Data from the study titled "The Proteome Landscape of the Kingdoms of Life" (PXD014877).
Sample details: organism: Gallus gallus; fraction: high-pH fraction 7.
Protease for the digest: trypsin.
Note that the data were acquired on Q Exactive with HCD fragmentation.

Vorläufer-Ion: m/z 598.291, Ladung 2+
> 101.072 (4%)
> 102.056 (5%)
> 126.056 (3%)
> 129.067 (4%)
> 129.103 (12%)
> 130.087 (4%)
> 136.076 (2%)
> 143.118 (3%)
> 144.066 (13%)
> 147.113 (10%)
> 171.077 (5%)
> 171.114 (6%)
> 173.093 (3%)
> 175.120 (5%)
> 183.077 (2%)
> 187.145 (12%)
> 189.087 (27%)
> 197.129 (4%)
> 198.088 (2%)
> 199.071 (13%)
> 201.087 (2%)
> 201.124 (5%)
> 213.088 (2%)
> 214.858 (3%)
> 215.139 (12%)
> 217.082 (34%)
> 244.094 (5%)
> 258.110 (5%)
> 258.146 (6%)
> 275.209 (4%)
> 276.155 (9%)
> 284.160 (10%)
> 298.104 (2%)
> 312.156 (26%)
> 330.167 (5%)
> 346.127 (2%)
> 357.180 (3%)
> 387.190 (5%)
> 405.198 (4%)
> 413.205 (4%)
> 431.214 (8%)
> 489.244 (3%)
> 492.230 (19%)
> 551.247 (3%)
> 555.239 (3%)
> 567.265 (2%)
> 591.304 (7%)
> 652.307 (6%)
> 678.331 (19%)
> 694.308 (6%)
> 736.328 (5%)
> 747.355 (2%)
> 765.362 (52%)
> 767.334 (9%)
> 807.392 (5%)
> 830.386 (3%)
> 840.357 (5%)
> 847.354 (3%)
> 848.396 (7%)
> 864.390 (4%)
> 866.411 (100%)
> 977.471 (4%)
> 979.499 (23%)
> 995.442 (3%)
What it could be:
- DTITSSVSEEK (confidence 99%)
Mods: none
Intensity explained: 73%
Backbone bonds with an ion: 9 of 10
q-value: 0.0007
Protein: Oxysterol-binding protein (OSBPL1A, A0A8V0XLW6)
Order taken from the database: D1-T2
Identified fragments:
  147.113 y1
  276.155 y2
  405.198 y3
  492.230 y4
  591.304 y5
  678.331 y6
  765.362 y7
  866.411 y8
  979.499 y9
  217.082 b2
  330.167 b3
  431.214 b4
  129.103 y1-H2O
  130.087 y1-NH3
  258.146 y2-H2O
  387.190 y3-H2O
  747.355 y7-H2O
  848.396 y8-H2O
  199.071 b2-H2O
  312.156 b3-H2O
  413.205 b4-H2O
  189.087 a2
  187.145 internal TI-CO
  197.129 internal TI-H2O
  215.139 internal TI
  346.127 internal SEE
  102.056 imm(E)